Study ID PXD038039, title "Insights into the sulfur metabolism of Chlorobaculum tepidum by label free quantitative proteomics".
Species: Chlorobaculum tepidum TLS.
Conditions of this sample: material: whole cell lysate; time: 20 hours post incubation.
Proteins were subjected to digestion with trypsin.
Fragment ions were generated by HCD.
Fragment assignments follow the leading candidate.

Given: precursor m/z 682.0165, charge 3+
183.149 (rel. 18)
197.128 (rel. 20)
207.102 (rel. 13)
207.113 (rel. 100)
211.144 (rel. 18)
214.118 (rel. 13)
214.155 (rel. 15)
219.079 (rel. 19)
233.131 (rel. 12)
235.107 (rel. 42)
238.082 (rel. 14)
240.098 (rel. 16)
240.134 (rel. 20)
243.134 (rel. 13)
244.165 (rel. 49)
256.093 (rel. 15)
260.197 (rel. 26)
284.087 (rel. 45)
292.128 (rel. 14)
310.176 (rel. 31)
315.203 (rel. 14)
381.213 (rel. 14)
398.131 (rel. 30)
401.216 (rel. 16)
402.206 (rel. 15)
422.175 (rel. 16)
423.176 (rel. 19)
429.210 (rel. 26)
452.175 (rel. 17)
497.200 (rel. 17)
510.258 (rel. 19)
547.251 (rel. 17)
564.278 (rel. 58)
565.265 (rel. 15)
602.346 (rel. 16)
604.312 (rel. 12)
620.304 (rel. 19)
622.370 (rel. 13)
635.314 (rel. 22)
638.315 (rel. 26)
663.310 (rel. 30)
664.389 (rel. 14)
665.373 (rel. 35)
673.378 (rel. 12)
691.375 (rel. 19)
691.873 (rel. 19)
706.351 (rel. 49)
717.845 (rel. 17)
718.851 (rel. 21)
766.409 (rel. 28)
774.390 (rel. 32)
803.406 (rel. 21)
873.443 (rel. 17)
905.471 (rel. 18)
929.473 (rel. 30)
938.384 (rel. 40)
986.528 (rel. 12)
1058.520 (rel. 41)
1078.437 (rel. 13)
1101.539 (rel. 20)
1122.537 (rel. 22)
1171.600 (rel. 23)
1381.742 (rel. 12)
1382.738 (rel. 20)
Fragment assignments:
207.113 a2
235.107 b2
292.128 b3
310.176 y2
381.213 y3
429.210 int(GQKD)
510.258 y4
620.304 y5-H2O
635.314 a6
638.315 y5
663.310 b6
691.375 y11++
691.873 y11++ 13C
766.409 y6
873.443 b8
905.471 y15++
929.473 y7
986.528 b9
1058.520 y8
1171.600 y9
1381.742 y11
1382.738 y11 13C
Putative peptide: AYGQKDPLLEYKQEAYK
Certainty: 0.99
PTMs: none; Chemical formula: C94H142N22O29; Calculated mass: 2043.0313 Da; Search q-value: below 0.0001; Observed mass: 2043.028 Da